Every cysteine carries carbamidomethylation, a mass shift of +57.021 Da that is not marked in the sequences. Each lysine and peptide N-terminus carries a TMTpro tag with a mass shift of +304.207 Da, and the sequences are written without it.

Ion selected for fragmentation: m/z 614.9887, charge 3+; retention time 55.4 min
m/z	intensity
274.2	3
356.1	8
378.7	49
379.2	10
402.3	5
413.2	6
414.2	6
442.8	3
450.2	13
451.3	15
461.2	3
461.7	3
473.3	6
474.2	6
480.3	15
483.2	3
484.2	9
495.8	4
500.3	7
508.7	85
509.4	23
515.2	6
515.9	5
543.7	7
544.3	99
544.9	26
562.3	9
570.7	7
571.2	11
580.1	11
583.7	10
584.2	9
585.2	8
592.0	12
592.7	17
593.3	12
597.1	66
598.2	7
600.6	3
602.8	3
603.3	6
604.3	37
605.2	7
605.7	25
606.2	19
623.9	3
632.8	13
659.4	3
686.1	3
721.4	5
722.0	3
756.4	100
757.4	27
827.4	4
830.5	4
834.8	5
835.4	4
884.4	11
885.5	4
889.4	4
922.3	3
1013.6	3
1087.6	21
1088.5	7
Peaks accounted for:
mz,ion
274.2,y2 +VR
402.3,y3 +Q
473.3,y4 +A
544.3,y5 +A
659.4,y6 +D
756.4,y7 +P
378.7,y7^2
827.4,y8 +A
884.4,y9 +G
442.8,y9^2
1013.6,y10 +E
604.3,b3 +DLA
830.5,b5 +PE
480.3,b6^2 +E
508.7,b7^2 +G
1087.6,b8 +A
592.7,b9^2 +P
721.4,b12^2 +DAA
605.2,b3+i
757.4,y7+i
885.5,y9+i
1088.5,b8+i
Hits: {"DLAPEEGAPDAAQVR": "99%"}
Modified residues: only the fixed ones | Chemical formula: C72[13C]7H128N20[15N]2O28 | Calculated monoisotopic mass: 1841.9444 Da | Mass error: -0.1 ppm | Backbone bonds with an ion: 10 of 14 | Source protein: Transcriptional regulator, ArsR family (KY5_3076, A0A291Q9I3) | Location: 172-186 | Neutral mass: 1841.944 Da | Order not fixed by the main ion series: D1-A3, P4-E5, V14-R15

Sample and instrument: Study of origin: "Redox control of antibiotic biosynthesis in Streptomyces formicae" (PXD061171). The sample material stems from Streptomyces formicae. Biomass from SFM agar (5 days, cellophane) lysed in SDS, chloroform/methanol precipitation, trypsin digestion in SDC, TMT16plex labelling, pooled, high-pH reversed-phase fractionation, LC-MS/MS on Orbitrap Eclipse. Recorded for this sample: material: whole-cell biomass; medium: SFM agar; time: 5 days growth. Digestion enzyme: trypsin. The measurements used Orbitrap Eclipse as the mass spectrometer and CID for fragmentation. MS2 resolution: low (0.5 m/z tolerance).